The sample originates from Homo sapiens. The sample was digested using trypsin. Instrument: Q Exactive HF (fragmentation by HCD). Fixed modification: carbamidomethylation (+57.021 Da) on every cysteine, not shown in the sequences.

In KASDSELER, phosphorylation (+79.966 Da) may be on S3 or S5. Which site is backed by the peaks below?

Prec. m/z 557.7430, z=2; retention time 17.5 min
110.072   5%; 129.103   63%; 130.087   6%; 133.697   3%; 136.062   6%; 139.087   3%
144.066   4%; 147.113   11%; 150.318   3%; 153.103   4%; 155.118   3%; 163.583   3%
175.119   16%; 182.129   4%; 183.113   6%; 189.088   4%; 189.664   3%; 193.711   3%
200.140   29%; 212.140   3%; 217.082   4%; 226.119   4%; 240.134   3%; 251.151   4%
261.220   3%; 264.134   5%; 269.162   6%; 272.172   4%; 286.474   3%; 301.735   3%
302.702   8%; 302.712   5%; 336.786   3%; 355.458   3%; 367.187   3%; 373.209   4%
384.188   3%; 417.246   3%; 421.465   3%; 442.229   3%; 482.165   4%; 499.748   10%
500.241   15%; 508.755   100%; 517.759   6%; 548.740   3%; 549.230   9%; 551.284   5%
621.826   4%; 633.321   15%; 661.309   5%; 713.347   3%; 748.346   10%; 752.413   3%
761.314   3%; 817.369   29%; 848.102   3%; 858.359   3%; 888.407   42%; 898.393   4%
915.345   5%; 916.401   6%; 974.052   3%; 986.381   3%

A fit to b(4) at 482.165, y(5) at 633.321 and y(6) at 748.346 is obtained with S3 and not with S5. Site assignment: S3 (KAS(ph)DSELER).

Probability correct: 0.99
Annotated peaks: 508.755 = precursor-H3PO4++; 888.407 = y(8)-H3PO4; 817.369 = y(7)-H3PO4; 200.140 = b(2); 175.119 = y(1); 633.321 = y(5); 748.346 = y(6); 549.230 = precursor-NH3++; 183.113 = b(2)-NH3; 269.162 = b(3)-H3PO4; 915.345 = y(7); 482.165 = b(4); 189.088 = SE-CO internal; 217.082 = SE internal; 182.129 = b(2)-H2O; 417.246 = y(3); 384.188 = b(4)-H3PO4; 986.381 = y(8); 548.740 = precursor-H2O++; 713.347 = b(7)-H3PO4